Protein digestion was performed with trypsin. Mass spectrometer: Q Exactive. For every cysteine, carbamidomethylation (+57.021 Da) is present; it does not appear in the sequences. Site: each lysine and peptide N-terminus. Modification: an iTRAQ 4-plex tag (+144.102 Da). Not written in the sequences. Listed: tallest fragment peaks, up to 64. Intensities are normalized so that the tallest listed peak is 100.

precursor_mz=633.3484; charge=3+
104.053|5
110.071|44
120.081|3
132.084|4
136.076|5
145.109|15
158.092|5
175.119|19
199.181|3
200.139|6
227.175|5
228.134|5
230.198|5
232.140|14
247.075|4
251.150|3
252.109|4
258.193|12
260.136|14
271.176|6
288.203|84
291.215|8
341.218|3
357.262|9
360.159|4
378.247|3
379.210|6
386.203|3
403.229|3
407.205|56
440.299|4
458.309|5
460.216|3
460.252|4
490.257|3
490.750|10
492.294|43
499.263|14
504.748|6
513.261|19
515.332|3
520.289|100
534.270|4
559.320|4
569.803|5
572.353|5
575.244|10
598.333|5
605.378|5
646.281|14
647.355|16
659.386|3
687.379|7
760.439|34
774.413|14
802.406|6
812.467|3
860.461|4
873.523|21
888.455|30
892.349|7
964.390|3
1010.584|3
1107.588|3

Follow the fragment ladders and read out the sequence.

A neutral mass of 1897.023 Da follows from the precursor at m/z 633.3484 with charge 3+.

With water plus a proton (19.018) as the starting point, the y ladder from the C-terminus reads:
y1 175.119: +156.101 = R
y2 288.203: +113.084 = L/I
y3 403.229: +115.026 = D
y4 534.270: +131.041 = M
y5 647.355: +113.085 = L/I
y6 760.439: +113.084 = L/I
y7 873.523: +113.084 = L/I
y8 1010.584: +137.061 = H
Intact peptide (MH+) less the final y ion: 887.45 = a gap of unknown composition

In the b series, reading runs from the N-terminus and begins at a proton (1.007):
b1 258.193: +257.186 = L/I with the terminal +144.10
b2 357.262: +99.069 = V
b3 458.309: +101.047 = T
b4 515.332: +57.023 = G
b5 572.353: +57.021 = G
b6 659.386: +87.033 = S
b7 774.413: +115.027 = D
b8 888.455: +114.042 = N

So the match is IVTGGSDNHLILMDLR, and its mass works out to 1897.021 Da. The mass differences alone cannot distinguish L from I.

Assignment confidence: very high, 99%
Assignments:
| m/z | ion |
|---|---|
| 104.053 | imm(M) |
| 110.071 | imm(H) |
| 145.109 | cleaved tag |
| 158.092 | y(1)-NH3+ |
| 175.119 | y(1)+ |
| 199.181 | int. LI-CO |
| 227.175 | int. LI |
| 230.198 | a(1)+ |
| 247.075 | int. MD |
| 251.150 | int. HL |
| 252.109 | int. NH |
| 258.193 | b(1)+ |
| 271.176 | y(2)-NH3+ |
| 288.203 | y(2)+ |
| 357.262 | b(2)+ |
| 360.159 | int. LMD |
| 386.203 | y(3)-NH3+ |
| 403.229 | y(3)+ |
| 440.299 | b(3)-H2O+ |
| 458.309 | b(3)+ |
| 504.748 | b(9)-NH3++ |
| 513.261 | b(9)++ |
| 515.332 | b(4)+ |
| 534.270 | y(4)+ |
| 569.803 | b(10)++ |
| 572.353 | b(5)+ |
| 647.355 | y(5)+ |
| 659.386 | b(6)+ |
| 760.439 | y(6)+ |
| 774.413 | b(7)+ |
| 860.461 | a(8)+ |
| 873.523 | y(7)+ |
| 888.455 | b(8)+ |
| 1010.584 | y(8)+ |